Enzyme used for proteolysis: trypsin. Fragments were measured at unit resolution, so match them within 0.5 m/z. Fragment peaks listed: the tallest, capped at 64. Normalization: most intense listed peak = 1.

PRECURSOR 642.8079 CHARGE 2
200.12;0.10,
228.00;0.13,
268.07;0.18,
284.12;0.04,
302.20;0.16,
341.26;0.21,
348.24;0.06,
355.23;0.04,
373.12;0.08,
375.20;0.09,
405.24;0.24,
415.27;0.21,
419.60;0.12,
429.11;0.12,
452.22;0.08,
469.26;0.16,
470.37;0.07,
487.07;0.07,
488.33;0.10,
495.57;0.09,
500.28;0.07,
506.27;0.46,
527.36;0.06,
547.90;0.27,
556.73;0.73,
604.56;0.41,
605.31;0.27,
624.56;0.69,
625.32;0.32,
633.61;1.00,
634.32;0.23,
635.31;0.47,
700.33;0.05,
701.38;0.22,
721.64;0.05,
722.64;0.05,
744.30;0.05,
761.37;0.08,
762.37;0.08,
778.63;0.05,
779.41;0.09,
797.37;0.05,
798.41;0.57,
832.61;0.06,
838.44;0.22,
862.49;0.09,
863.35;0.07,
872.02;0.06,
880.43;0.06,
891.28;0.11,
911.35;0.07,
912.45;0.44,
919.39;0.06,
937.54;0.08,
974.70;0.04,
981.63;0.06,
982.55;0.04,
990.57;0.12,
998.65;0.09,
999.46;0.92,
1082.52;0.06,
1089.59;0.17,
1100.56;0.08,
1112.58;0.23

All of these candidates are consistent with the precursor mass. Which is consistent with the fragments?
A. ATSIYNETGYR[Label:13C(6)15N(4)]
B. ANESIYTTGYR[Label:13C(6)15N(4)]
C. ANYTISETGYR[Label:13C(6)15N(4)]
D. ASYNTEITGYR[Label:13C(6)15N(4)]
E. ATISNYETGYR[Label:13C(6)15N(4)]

E, peptide ATISNYETGYR[Label:13C(6)15N(4)]. For the b and y ions, the match counts are 13 for A, 7 for B, 9 for C, 8 for D and 16 for E.

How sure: very high
Annotation:
268.07,b3-H2O+
348.24,y2+
355.23,b4-H2O+
373.12,b4+
405.24,y3+
469.26,b5-H2O+
488.33,y4-H2O+
500.28,y8++
506.27,y4+
547.90,y9-H2O++
556.73,y9++
633.61,p-H2O++
635.31,y5+
761.37,b7-H2O+
779.41,b7+
798.41,y6+
862.49,b8-H2O+
880.43,b8+
912.45,y7+
919.39,b9-H2O+
937.54,b9+
999.46,y8+
1082.52,b10-H2O+
1100.56,b10+
1112.58,y9+